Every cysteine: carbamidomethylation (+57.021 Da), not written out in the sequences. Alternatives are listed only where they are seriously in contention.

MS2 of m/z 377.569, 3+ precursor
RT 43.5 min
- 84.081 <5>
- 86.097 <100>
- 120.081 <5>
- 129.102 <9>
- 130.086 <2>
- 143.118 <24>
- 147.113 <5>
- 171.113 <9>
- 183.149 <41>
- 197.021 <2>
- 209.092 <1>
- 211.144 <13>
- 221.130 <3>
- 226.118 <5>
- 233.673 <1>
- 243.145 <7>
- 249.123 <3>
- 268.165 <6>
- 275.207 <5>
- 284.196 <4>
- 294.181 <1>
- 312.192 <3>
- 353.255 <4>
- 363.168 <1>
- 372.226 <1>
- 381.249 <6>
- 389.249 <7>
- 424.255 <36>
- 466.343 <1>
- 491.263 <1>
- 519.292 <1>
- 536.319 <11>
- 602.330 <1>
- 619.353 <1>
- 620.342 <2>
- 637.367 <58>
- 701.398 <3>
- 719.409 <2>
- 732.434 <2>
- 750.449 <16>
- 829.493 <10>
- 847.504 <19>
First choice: LGIPITFNKK
Certainty: 99%
Calculated mass: 1129.6859 Da
Intensity explained: 97%
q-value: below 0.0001
Species: Sordaria macrospora
Stretches of unproven order: L1-G2
Fragment annotation:
  86.10 Imm-L/I
  637.37 y5
  183.15 internal-IP-CO
  424.26 y7 2+
  143.12 a2
  847.50 y7
  750.45 y6
  211.14 internal-IP
  536.32 y4
  829.49 y7-H2O
  129.10 y1-H2O
  171.11 b2
  243.15 internal-NK
  389.25 y3
  381.25 b4
  268.17 internal-GIP
  147.11 y1
  120.08 Imm-F
  84.08 Imm-K-NH3
  275.21 y2
  353.26 a4
  284.20 b3
  312.19 internal-PIT
  701.40 internal-PITFNK
  249.12 internal-TF
  221.13 internal-TF-CO
  620.34 y5-NH3
  130.09 y1-NH3
  732.43 y6-H2O
  619.35 y5-H2O
  491.26 internal-TFNK
  294.18 internal-PIT-H2O
  363.17 internal-TFN
  519.29 y4-NH3
  372.23 y3-NH3

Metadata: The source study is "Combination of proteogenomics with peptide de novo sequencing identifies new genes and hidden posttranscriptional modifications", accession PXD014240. The sample material stems from Sordaria macrospora. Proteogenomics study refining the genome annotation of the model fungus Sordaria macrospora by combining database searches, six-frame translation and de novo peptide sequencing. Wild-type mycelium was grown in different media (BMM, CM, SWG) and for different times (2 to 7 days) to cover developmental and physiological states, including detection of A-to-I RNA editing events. Conditions of this sample: strain: R19027 (wild type); genotype: wild type; genome: PRJNA391581; material: mycelium; time: 7 days; medium: BMM liquid medium; method: trypsin digestion, pH 8. Proteolysis was carried out with trypsin.